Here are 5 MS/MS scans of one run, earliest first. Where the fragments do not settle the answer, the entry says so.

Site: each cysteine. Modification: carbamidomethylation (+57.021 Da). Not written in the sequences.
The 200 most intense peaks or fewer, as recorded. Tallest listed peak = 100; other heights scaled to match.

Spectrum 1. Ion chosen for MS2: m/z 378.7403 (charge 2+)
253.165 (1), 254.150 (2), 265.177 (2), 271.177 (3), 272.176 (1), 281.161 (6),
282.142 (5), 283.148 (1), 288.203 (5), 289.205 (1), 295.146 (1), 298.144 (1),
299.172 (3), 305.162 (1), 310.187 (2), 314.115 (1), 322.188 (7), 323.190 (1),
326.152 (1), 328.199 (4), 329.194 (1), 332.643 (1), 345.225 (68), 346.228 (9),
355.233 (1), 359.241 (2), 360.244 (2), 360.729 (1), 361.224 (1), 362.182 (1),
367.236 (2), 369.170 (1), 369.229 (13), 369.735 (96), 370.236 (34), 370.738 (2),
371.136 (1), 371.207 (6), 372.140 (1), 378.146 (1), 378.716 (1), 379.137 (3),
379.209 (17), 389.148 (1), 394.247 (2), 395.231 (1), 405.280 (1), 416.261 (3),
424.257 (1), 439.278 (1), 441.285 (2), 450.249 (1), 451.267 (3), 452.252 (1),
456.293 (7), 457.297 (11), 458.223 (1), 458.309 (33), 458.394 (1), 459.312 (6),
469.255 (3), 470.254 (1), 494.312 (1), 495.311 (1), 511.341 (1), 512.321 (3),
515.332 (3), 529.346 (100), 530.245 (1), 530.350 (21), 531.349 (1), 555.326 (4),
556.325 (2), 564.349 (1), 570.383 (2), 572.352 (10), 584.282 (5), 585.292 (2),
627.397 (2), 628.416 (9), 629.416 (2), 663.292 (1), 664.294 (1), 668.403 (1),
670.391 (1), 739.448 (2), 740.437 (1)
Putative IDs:
- QVALGLR, 0.90
Modifications: none; Precursor error: +0.9 ppm; Organism: Myxococcus xanthus; Residues the ladder does not order: L6-R7
Peak labels: y5^2 (265.177) | a3 (271.177) | b3-18 (281.161) | b3-17 (282.142) | b3-17+i (283.148) | y2 (288.203) | y2+i (289.205) | b3 (299.172) | y3-17 (328.199) | y3 (345.225) | y3+i (346.228) | int ALGL (355.233) | precursor-18^2 (369.735) | precursor-18^2+i (370.236) | precursor-18^2+2i (370.738) | b4-18 (394.247) | b4-17 (395.231) | y4-17 (441.285) | b5-18 (451.267) | b5-17 (452.252) | y4 (458.309) | y4+i (459.312) | y5-17 (512.321) | y5 (529.346) | y5+i (530.350) | y5+2i (531.349) | b6-18 (564.349) | y6 (628.416) | y6+i (629.416)

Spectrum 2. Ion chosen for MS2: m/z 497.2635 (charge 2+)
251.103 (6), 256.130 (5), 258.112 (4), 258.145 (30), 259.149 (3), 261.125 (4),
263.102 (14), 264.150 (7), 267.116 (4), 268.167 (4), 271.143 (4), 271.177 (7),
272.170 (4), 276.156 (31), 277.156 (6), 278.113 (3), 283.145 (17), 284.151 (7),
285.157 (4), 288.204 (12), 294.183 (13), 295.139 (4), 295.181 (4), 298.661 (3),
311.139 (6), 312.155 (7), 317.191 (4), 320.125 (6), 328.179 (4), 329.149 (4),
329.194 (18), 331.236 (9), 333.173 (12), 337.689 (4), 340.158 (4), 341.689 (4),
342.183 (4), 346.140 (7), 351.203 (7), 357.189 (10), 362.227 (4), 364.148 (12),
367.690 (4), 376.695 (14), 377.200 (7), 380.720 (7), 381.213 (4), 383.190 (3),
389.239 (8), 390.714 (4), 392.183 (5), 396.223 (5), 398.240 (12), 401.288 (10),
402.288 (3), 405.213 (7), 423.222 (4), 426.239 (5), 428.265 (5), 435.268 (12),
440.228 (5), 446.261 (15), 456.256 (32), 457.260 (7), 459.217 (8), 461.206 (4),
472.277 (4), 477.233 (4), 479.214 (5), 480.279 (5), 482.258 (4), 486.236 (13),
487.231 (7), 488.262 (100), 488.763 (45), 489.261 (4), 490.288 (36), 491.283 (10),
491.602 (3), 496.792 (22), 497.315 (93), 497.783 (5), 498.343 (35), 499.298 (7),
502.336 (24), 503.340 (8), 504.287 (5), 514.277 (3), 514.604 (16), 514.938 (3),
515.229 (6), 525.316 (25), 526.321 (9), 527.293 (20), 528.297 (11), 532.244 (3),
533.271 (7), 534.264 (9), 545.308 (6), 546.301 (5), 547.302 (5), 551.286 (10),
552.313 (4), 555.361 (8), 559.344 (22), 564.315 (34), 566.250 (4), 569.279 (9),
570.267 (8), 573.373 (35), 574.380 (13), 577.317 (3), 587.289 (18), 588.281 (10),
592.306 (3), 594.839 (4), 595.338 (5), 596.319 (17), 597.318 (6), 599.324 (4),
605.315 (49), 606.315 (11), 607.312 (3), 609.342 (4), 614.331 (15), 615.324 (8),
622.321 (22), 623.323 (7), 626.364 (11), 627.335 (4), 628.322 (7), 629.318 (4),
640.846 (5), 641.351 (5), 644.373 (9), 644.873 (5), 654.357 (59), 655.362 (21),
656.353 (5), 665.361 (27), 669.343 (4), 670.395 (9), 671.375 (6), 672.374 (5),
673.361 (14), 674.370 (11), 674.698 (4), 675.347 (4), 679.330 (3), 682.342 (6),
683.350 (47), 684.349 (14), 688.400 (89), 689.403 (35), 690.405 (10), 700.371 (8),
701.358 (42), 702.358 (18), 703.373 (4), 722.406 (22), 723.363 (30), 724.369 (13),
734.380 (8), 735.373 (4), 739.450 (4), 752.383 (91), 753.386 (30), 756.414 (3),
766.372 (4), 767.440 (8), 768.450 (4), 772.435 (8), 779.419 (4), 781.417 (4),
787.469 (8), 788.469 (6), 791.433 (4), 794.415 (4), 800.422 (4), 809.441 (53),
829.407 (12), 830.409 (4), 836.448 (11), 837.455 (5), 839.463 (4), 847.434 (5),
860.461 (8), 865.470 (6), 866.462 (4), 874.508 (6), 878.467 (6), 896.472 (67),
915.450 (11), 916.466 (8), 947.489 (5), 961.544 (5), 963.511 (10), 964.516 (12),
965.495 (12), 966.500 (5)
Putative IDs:
- QIFDTIEK, 0.90
Modifications: none; Precursor error: -5.4 ppm; Organism: Myxococcus xanthus; Residues the ladder does not order: E7-K8
Peak labels: y2-18 (258.145) | y2-18+i (259.149) | y2 (276.156) | y2+i (277.156) | int FDT-18 (346.140) | int FDT (364.148) | y6-18^2 (367.690) | y6^2 (376.695) | y6^2+i (377.200) | y3 (389.239) | y4-18 (472.277) | int IFDT (477.233) | b4-18 (486.236) | precursor-18^2 (488.262) | precursor-18^2+i (488.763) | precursor-18^2+2i (489.261) | y4 (490.288) | b5-18 (587.289) | y5 (605.315) | y5+i (606.315) | b6-18 (700.371) | b6-17 (701.358) | b6-17+i (702.358) | y6 (752.383) | y6+i (753.386) | b7-18 (829.407) | b7-18+i (830.409) | y7 (865.470)
Likely co-fragmented peptide: RAEVASSVDATLLR [z=3] - y2 (288.204) | b3 (357.189) | y3 (401.288) | b4 (456.256) | y4 (502.336) | b5 (527.293) | y5 (573.373) | b6 (614.331) | y6 (688.400) | y7 (787.469) | b8 (800.422) | b9 (915.450)

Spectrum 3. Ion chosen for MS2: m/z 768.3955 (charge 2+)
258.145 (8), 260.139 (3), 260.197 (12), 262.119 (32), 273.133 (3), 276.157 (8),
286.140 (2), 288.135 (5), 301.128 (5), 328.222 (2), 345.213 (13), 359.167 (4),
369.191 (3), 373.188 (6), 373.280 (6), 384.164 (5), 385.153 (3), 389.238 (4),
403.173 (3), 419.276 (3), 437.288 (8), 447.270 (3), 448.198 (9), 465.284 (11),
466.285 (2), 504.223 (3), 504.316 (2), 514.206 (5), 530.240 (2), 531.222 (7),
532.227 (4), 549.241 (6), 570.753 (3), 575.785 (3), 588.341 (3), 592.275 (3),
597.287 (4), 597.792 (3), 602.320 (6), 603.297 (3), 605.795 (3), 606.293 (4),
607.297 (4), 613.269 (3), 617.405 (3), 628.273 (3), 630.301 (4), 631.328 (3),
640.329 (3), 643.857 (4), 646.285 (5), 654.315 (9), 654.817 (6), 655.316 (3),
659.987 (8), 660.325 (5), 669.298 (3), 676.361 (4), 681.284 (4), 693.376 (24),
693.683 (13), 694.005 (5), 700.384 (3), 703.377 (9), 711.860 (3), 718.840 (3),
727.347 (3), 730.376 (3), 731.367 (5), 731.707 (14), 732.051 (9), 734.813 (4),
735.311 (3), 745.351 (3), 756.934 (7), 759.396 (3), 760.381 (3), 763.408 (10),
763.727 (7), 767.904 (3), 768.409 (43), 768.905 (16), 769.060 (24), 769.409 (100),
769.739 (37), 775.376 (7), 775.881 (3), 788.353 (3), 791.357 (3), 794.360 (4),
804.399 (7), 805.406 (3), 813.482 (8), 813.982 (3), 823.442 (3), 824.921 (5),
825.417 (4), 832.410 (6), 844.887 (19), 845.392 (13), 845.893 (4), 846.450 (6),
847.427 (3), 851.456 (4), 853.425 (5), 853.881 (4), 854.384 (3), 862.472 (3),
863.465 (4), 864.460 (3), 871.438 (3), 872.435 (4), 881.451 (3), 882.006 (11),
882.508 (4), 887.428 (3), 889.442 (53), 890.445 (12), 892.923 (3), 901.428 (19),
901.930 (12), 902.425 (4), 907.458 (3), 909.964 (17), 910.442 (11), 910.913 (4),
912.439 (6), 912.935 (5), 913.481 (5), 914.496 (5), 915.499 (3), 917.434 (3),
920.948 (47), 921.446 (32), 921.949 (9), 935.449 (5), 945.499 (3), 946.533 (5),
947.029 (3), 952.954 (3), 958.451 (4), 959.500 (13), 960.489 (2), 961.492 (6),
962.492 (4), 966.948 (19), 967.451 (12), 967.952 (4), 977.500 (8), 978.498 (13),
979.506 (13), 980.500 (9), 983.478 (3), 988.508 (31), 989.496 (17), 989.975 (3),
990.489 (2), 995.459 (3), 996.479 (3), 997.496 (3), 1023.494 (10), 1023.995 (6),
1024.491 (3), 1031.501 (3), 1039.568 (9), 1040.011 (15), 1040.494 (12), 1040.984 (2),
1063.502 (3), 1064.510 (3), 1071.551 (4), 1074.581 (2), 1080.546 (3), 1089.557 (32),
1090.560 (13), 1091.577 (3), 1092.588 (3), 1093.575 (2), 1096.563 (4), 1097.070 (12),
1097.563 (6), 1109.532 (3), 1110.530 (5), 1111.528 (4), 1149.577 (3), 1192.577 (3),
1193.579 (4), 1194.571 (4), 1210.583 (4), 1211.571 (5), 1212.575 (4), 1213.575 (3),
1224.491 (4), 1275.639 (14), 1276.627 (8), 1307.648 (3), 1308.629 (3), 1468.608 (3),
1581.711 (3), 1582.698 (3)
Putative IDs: no reliable match

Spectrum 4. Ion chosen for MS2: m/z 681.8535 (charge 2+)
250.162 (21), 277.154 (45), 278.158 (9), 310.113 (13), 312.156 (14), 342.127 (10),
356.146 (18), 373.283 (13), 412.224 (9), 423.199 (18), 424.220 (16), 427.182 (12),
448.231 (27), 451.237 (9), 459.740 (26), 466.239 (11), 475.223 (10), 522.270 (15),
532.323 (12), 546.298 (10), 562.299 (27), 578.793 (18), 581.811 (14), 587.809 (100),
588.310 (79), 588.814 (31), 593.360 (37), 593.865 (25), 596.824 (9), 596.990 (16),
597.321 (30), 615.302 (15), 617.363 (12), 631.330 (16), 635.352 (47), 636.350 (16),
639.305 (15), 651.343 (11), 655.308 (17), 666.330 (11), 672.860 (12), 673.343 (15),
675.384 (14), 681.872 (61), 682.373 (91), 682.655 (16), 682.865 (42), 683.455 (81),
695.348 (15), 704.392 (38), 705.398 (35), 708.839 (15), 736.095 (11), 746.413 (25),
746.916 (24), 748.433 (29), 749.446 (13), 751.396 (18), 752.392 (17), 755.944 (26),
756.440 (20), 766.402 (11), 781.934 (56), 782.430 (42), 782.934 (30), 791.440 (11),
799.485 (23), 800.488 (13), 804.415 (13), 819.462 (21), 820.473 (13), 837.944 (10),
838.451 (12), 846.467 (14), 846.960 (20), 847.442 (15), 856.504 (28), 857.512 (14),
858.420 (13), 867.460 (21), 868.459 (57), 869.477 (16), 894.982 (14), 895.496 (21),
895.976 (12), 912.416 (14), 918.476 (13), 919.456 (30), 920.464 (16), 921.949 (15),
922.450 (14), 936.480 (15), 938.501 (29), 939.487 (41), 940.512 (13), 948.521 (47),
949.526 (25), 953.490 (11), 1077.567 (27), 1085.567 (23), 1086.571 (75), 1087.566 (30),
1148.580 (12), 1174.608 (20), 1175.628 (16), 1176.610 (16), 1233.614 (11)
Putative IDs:
- TSPEEALALFER, 0.90
Modifications: none; Precursor error: +7.2 ppm; Organism: Myxococcus xanthus; Residues the ladder does not order: A8-L9, F10-R12
Peak labels: int PEE (356.146) | int PEEA (427.182) | y3 (451.237) | y8-17^2 (466.239) | y4-18 (546.298) | y10-18^2 (578.793) | y10^2 (587.809) | y10^2+i (588.310) | y10^2+2i (588.814) | y11^2 (631.330) | y5 (635.352) | y5+i (636.350) | precursor-17^2 (673.343) | y6 (748.433) | y7 (819.462) | y8 (948.521) | y8+i (949.526) | y9 (1077.567) | y10 (1174.608)
Likely co-fragmented peptide: LYFAYSTILDR [z=2] - b2 (277.154) | b3 (424.220) | y5 (617.363) | y6 (704.392) | y7 (867.460) | y8 (938.501) | y9 (1085.567)

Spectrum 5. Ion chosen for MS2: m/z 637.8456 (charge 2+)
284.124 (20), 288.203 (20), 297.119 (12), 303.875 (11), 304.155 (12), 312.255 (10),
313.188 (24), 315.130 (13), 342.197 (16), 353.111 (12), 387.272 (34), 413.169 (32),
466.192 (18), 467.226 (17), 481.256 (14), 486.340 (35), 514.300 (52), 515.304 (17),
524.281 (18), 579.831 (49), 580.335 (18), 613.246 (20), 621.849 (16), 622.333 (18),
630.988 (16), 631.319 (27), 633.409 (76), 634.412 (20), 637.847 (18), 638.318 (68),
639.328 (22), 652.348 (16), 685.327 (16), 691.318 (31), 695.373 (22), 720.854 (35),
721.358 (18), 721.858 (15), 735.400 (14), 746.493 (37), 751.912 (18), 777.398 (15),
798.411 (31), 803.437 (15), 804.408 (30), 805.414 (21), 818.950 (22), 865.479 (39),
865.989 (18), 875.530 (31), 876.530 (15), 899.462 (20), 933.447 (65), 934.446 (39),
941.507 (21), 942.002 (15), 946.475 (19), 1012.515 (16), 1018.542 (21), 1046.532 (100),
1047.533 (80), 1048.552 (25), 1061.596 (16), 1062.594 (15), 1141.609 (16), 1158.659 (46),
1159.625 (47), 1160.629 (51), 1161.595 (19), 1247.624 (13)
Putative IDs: unidentified
Seems to contain ions of: EIVVEGQPGEELFVVIR [z=3] - y2 (288.203) | y3 (387.272) | y4 (486.340) | y5 (633.409) | y6 (746.493) | y7 (875.530) | y9 (1061.596) | y10 (1158.659)

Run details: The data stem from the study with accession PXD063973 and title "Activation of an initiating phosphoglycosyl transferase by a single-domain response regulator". The sample was taken from Myxococcus xanthus DK 1622. The sample: strain: DK1622 background; material: cells. Peptides were produced with trypsin as the protease. These are HCD spectra acquired on Orbitrap Exploris 480.